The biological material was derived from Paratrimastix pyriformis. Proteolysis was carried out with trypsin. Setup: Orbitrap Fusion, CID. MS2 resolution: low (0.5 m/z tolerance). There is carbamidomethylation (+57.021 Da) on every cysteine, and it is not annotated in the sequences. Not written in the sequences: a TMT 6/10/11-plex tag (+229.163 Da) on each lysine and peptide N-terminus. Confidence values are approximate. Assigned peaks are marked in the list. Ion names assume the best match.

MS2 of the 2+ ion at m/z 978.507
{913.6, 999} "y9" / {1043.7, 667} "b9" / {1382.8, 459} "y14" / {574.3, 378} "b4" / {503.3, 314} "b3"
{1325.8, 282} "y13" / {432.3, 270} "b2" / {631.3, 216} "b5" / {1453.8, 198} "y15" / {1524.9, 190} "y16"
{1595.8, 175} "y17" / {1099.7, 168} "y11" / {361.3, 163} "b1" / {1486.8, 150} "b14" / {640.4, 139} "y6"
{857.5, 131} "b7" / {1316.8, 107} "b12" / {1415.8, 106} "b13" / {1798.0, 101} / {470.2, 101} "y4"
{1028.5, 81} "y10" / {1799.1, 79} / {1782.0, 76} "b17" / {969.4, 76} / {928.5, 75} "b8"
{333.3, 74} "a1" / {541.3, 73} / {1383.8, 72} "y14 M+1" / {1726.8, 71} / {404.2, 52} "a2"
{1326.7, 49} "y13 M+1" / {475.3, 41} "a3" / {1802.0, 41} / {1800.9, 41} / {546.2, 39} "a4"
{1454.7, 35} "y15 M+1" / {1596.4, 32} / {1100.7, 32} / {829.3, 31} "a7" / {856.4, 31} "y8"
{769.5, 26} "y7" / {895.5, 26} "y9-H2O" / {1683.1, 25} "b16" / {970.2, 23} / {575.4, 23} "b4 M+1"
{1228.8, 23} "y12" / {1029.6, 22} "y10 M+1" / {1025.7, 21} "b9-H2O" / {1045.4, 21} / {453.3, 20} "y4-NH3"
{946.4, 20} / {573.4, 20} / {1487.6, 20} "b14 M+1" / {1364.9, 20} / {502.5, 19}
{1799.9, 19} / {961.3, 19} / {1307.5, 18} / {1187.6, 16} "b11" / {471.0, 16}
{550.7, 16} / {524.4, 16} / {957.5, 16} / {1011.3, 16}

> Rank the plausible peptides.
MAAAGPEADGSEVAPVVR [0.99]

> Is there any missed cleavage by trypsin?
Zero.

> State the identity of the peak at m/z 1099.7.
Ion: y11. m/z: 1099.7. Corresponds to the last 11 residues (ADGSEVAPVVR), charge 1+.

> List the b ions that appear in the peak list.
b1, b2, b3, b4, b5, b7, b8, b9, b11, b12, b13, b14, b16 and b17.